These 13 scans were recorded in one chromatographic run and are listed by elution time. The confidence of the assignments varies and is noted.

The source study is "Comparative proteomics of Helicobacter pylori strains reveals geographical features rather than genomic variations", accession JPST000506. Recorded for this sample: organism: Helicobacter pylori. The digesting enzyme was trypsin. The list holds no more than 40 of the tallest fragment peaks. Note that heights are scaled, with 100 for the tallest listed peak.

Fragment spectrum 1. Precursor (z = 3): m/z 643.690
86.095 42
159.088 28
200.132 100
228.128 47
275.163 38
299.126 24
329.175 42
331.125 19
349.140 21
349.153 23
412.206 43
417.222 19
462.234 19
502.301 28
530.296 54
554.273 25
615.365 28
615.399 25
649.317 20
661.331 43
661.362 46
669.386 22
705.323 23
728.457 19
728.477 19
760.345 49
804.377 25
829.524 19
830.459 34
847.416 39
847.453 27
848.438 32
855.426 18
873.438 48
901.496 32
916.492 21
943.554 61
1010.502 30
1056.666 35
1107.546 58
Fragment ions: 502.301 -> y4, 728.457 -> y6, 829.524 -> y7, 943.554 -> y8, 760.345 -> b7, 873.438 -> b8, 855.426 -> b8-H2O, 331.125 -> int. SDQ, 86.095 -> immonium L/I
First choice: [+57.0215]-AVTTSDQILNTLLNLKQ [very low, 35%]; else something else [moderate, 65%]

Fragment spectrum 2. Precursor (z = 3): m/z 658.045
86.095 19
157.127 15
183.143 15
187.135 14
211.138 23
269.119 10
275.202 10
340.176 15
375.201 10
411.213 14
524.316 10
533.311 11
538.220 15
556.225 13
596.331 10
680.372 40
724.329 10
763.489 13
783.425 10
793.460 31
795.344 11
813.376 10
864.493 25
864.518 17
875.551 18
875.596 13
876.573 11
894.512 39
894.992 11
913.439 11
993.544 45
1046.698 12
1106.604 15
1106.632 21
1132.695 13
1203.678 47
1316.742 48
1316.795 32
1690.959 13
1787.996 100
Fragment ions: no ion series assigned
First choice: unidentified

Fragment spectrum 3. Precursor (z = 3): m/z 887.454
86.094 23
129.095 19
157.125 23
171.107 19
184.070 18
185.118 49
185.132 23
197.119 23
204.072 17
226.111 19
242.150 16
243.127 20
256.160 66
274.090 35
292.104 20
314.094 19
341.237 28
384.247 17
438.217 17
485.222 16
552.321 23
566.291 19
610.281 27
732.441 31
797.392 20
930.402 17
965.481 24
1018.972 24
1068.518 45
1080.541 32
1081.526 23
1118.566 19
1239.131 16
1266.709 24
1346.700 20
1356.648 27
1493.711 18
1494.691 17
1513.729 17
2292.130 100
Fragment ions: 1080.541 -> y9, 1356.648 -> y11, 1493.711 -> y12, 1018.972 -> y17²⁺, 1068.518 -> y18²⁺, 2292.130 -> y20, 185.132 -> b2, 242.150 -> int. ALG
First choice: LAALGVVDSEIVHEFNAN[+0.9840]DLEYLK [low, 40%]; else LAALGVVDSEIVHEFN[+0.9840]ANDLEYLK [low, 40%]; else something else [very low, 20%]
Protein match: Isoleucine--tRNA ligase (ileS, A0ABD7CE58)

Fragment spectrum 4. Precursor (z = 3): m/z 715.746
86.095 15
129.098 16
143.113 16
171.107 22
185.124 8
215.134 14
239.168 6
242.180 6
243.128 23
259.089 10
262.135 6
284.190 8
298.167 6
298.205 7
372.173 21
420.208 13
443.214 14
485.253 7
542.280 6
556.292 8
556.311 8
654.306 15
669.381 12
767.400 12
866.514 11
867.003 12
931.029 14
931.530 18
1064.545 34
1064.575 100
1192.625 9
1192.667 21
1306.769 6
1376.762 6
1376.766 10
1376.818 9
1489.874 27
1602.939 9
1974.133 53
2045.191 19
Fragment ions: 262.135 -> y2, 420.208 -> y4, 654.306 -> y6, 767.400 -> y7, 1064.575 -> y10, 1192.667 -> y11, 1376.766 -> y13, 1489.874 -> y14, 1602.939 -> y15, 866.514 -> y16²⁺, 931.029 -> y17²⁺, 1974.133 -> y18, 2045.191 -> y19, 542.280 -> b5, 443.214 -> int. ALEE, 86.095 -> immonium L/I, 931.530 -> y17²⁺+i
First choice: VALEEILALKPSLLSFSADK picked at isotope +1 [very high, 99%]
PTMs: none
Molecular formula: C99H166N22O30
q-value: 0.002
Protein match: L-seryl-tRNA(Sec) selenium transferase (selA, O26043)

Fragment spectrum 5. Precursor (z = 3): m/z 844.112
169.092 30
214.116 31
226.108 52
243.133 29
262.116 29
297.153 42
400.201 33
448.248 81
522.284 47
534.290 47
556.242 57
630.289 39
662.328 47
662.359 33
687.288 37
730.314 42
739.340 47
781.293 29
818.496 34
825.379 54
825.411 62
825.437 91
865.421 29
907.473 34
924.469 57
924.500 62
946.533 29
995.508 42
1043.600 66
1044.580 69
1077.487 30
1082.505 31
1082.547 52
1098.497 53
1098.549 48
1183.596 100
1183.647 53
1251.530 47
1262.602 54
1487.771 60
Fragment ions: 448.248 -> y4, 818.496 -> y8, 946.533 -> y9, 1043.600 -> y10, 739.340 -> b5, 1098.549 -> b8, 1487.771 -> b11, 1183.596 -> b20-H2O²⁺
First choice: [+57.0215]-NWMIHPYVYLIPQVGTLPGFK [very low, 30%]; else NWMIH[+57.0215]PYVYLIPQVGTLPGFK [very low, 5%]; else something else [moderate, 65%]

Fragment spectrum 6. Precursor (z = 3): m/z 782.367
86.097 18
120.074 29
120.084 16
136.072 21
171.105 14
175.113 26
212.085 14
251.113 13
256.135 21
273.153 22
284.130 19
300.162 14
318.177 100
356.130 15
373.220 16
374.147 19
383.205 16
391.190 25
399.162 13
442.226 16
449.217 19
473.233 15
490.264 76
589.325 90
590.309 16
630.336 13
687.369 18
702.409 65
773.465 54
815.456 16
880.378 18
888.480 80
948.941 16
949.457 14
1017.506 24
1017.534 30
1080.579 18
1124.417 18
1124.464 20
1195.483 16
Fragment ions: 391.190 -> y3, 490.264 -> y4, 589.325 -> y5, 702.409 -> y6, 773.465 -> y7, 888.480 -> y8, 1017.534 -> y9, 948.941 -> y16²⁺, 318.177 -> b3, 449.217 -> b4, 473.233 -> y4-NH3, 399.162 -> int. PWN[+0.9840], 86.097 -> immonium L/I, 120.084 -> immonium F
First choice: VAFMPWN[+0.9840]GYNFEDAIVVSER [moderate, 70%]; else VAFMPWNGYN[+0.9840]FEDAIVVSER [very low, 10%]; else something else [very low, 20%]

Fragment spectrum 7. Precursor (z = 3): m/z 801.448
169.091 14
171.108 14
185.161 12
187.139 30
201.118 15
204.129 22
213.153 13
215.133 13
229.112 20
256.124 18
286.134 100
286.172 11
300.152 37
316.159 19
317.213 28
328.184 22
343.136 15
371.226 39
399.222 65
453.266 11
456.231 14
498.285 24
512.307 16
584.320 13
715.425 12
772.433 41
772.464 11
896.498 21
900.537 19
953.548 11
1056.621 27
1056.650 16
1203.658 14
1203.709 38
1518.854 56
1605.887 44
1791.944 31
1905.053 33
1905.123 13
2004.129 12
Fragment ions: 772.433 -> y6, 900.537 -> y7, 1056.621 -> y9, 1203.709 -> y10, 1518.854 -> y13, 1605.887 -> y14, 1791.944 -> y15, 896.498 -> y15²⁺, 1905.053 -> y16, 2004.129 -> y17, 399.222 -> b4, 498.285 -> b5
First choice: VADLVLWSPAFFGVKPNM[+57.0215]IIK [very low, 20%]; else VADLVLWSPAFFGVKPNMIIK[+57.0215] [very low, 10%]; else VADLVLWSPAFFGVK[+57.0215]PNMIIK [very low, 5%]; else something else [moderate, 65%]

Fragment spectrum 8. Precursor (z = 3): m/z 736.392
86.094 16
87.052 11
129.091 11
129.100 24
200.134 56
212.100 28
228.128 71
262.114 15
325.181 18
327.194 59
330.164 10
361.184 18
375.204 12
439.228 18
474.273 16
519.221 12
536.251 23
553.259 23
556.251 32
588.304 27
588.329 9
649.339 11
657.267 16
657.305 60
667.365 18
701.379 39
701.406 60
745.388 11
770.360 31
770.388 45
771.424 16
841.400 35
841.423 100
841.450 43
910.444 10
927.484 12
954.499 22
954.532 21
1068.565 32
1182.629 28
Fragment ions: 556.251 -> y4, 657.305 -> y5, 770.388 -> y6, 841.423 -> y7, 954.499 -> y8, 1068.565 -> y9, 474.273 -> b4, 588.304 -> b5, 701.406 -> b6, 745.388 -> y13-NH3²⁺, 375.204 -> int. FNL, 439.228 -> int. NLPN, 86.094 -> immonium L/I
First choice: [+57.0215]-VAVFNLPNLNNLAITSYMR [moderate, 70%]; else something else [very low, 30%]

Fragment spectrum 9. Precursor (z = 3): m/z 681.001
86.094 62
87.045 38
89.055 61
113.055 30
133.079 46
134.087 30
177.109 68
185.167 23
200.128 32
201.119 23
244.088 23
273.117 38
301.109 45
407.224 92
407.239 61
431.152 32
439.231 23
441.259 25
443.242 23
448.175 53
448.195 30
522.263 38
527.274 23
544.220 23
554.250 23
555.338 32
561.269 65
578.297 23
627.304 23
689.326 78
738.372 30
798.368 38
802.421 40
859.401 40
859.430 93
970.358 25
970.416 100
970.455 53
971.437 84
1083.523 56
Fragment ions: 407.224 -> y3, 522.263 -> y4, 798.368 -> y6, 970.416 -> y8, 301.109 -> b2, 448.175 -> b3, 561.269 -> b4, 689.326 -> b5, 802.421 -> b6, 859.430 -> b7, 448.195 -> y7-H2O²⁺, 431.152 -> b3-NH3, 273.117 -> a2, 86.094 -> immonium L/I
First choice: [+57.0215]-NEFLQLGVLGDFEDPYK [moderate, 70%]; else something else [very low, 30%]

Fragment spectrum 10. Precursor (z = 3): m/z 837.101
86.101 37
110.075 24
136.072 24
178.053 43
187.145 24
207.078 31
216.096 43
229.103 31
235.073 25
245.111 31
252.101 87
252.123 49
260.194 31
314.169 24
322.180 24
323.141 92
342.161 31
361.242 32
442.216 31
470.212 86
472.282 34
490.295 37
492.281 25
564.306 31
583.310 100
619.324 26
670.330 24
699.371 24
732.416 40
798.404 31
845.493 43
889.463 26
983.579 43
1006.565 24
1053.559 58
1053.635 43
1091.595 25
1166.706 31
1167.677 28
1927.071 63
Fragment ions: 260.194 -> y2, 361.242 -> y3, 490.295 -> y4, 619.324 -> y5, 732.416 -> y6, 845.493 -> y7, 323.141 -> b3, 470.212 -> b4, 583.310 -> b5, 670.330 -> b6, 798.404 -> b7, 889.463 -> b16²⁺, 472.282 -> y4-H2O, 442.216 -> a4
First choice: [+57.0215]-GHAFLSQTDTEVIAHLLEETLK [moderate, 70%]; else something else [very low, 30%]

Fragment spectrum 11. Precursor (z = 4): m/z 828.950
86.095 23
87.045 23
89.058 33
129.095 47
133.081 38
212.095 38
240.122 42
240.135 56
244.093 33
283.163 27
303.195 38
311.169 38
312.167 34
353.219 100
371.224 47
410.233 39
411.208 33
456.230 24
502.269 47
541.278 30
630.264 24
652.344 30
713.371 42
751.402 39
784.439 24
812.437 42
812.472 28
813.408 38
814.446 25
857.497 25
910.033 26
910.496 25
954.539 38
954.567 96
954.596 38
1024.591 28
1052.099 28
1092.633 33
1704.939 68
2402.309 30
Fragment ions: 954.567 -> y10, 1704.939 -> y17, 2402.309 -> y24, 502.269 -> b4, 713.371 -> b6, 812.437 -> b7, 1024.591 -> b9, 240.135 -> b2-H2O, 353.219 -> b3-H2O, 784.439 -> a7, 244.093 -> int. GEG, 456.230 -> int. IMPN, 86.095 -> immonium L/I
First choice: [+57.0215]-VTIMPNVVIGEGVEIGENSLIHPGVVIADGVK [low, 40%]; else something else [low, 60%]

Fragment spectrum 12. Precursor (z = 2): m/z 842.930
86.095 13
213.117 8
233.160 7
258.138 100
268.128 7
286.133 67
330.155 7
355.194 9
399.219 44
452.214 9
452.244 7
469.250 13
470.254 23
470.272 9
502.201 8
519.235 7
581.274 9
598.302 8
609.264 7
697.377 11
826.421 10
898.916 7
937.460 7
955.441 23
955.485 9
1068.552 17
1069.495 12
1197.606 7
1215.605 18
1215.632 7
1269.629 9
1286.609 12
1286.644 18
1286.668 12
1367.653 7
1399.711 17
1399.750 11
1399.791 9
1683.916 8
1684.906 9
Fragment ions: 469.250 -> y4, 598.302 -> y5, 826.421 -> y7, 955.441 -> y8, 1068.552 -> y9, 1215.605 -> y10, 1286.644 -> y11, 1399.711 -> y12, 399.219 -> b3, 470.254 -> b4, 581.274 -> y5-NH3, 1197.606 -> y10-H2O, 1269.629 -> y11-NH3, 268.128 -> b2-H2O, 452.244 -> b4-H2O, 86.095 -> immonium L/I
First choice: [+57.0215]-DILAFLEEVENHAK [low, 55%]; else D[+57.0215]ILAFLEEVENHAK [very low, 15%]; else something else [very low, 30%]

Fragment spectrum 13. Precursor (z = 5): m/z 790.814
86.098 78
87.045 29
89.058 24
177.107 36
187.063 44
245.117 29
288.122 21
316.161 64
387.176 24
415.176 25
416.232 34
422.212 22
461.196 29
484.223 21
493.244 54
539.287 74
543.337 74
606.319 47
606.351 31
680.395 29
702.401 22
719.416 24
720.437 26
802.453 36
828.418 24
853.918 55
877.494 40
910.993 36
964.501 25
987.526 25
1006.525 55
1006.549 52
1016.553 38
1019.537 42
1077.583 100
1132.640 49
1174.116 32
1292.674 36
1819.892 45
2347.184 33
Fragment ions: 1019.537 -> y9, 853.918 -> y15²⁺, 1819.892 -> y16, 2347.184 -> y21, 1174.116 -> y21²⁺, 422.212 -> b4, 493.244 -> b5, 719.416 -> b7, 877.494 -> b9, 1006.525 -> b10, 1077.583 -> b11, 539.287 -> b11²⁺, 802.453 -> b8-H2O, 86.098 -> immonium L/I
First choice: [+57.0215]-GLGHAILTGEALIGNEPFAVILADDLC[+57.0215]ISHDHPSVLK [very low, 25%]; else GLGH[+57.0215]AILTGEALIGNEPFAVILADDLC[+57.0215]ISHDHPSVLK [very low, 10%]; else something else [moderate, 65%]